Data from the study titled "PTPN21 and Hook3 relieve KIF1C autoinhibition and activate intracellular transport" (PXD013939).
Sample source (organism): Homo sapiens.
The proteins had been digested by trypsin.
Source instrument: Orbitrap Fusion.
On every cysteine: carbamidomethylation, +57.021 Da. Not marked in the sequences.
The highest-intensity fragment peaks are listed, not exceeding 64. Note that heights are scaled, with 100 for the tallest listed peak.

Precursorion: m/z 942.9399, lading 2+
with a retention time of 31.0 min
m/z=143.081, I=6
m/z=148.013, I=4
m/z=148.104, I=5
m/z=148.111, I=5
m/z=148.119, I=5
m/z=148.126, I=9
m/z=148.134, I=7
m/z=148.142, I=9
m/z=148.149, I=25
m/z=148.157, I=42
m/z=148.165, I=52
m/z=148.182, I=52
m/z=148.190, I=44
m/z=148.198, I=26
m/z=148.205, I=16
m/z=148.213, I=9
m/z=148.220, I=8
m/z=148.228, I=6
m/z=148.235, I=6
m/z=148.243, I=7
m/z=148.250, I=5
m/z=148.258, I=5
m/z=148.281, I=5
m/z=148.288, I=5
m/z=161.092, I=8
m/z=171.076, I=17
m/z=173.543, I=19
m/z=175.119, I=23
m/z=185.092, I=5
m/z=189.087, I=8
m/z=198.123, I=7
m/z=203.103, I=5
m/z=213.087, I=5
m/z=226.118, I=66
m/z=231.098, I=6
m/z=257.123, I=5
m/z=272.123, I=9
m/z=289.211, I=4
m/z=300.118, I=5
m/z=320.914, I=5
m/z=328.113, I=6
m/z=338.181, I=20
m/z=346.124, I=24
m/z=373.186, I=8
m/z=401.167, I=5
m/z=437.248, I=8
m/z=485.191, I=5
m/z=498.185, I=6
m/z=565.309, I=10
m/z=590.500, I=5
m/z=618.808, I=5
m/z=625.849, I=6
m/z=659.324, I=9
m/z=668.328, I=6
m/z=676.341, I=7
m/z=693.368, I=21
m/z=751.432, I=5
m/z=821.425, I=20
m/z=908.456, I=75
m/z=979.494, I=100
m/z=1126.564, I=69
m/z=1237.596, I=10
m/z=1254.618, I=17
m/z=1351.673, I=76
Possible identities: {"TSTEDPQFASQQQVYR": 0.99}
PTMs: none
Elemental formula: C80H121N23O30
Monoisotopic mass: 1883.8650 Da
Precursor error: +0.1 ppm
Explained intensity: 60%
Bonds covered: 12 of 15
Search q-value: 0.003
Taxon: Homo sapiens
Observed mass: 1883.865 Da
Termini: one end was not made by the enzyme
Peak assignments: {"161.092": "a(2)", "171.076": "b(2)-H2O", "175.119": "y(1)", "185.092": "DP-CO internal", "189.087": "b(2)", "198.123": "PQ-CO internal", "203.103": "TE-CO internal", "213.087": "DP internal", "226.118": "PQ internal", "231.098": "TE internal", "257.123": "QQ internal", "272.123": "b(3)-H2O", "328.113": "TED-H2O internal", "338.181": "y(2)", "346.124": "TED internal", "373.186": "PQF internal", "401.167": "b(4)-H2O", "437.248": "y(3)", "565.309": "y(4)", "618.808": "y(10)-H2O++", "676.341": "y(11)++", "693.368": "y(5)", "821.425": "y(6)", "908.456": "y(7)", "979.494": "y(8)", "1126.564": "y(9)", "1237.596": "y(10)-NH3", "1254.618": "y(10)", "1351.673": "y(11)"}